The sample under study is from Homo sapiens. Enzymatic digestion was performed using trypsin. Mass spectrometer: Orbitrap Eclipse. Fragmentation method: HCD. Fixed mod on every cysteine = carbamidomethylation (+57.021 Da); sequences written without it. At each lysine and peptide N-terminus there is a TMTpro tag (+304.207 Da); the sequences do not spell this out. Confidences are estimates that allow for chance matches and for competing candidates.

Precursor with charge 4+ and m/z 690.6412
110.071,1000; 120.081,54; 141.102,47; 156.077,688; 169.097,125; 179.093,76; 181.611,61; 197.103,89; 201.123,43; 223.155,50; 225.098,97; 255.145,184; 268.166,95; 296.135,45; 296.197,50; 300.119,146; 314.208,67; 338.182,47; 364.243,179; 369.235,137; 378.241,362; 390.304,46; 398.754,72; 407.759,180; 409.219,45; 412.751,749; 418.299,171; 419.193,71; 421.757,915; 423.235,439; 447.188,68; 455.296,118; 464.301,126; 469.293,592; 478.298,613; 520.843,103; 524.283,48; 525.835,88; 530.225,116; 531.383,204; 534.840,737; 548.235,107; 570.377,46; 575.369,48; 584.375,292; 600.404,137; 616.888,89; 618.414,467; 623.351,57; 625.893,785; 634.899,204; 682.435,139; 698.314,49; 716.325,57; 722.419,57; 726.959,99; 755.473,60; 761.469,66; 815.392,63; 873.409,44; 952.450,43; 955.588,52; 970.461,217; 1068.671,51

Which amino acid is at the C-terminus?
H, that is, histidine.

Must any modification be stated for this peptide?
No reportable modification.

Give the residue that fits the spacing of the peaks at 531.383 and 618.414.
Difference 87.031, in line with serine (S) (residue mass 87.032).

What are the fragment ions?
immonium H	110.071
b5++	421.757
b9-H2O++	625.893
b5-H2O++	412.751
b7++	534.840
y1	156.077
b6++	478.298
b6-H2O++	469.293
b3	618.414
y4	423.235
b4++	378.241
b8++	584.375
y9	970.461
b9++	634.899
b2	531.383
y2	255.145
b1	418.299
internal-PSD	300.119
b10-H2O++	682.435
b3-H2O	600.404
b4-H2O++	369.235
internal-PA	169.097
internal-PSDFT	548.235
b11++	726.959
internal-SH	225.098
internal-PAV	268.166
internal-SH-CO	197.103
b7-H2O++	525.835
internal-PSDF	447.188
internal-SLL	314.208
b12-H2O++	761.469
b4	755.473
immonium F	120.081
b6	955.588
b7	1068.671
internal-SLL-H2O	296.197
b8-H2O++	575.369
y5	524.283
internal-PA-CO	141.102
internal-LSH	338.182
a1	390.304
internal-ASH	296.135
internal-LASH	409.219
y8	873.409
internal-LS	201.123
y9-H2O	952.450

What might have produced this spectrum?
LLSHSLLVTLASHLPSDFTPAVH
Confidence: 99%

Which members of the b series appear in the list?
b1, b2, b3, b4, b5, b6, b7, b8, b9 and b11.

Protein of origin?
Hemoglobin subunit alpha (HBA, P01966, Bos taurus), residues 101 to 123.

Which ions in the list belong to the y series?
y1, y2, y4, y5, y8 and y9.

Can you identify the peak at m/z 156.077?
What appears at m/z 156.077 is y1, namely the last residue (H), charge 1+.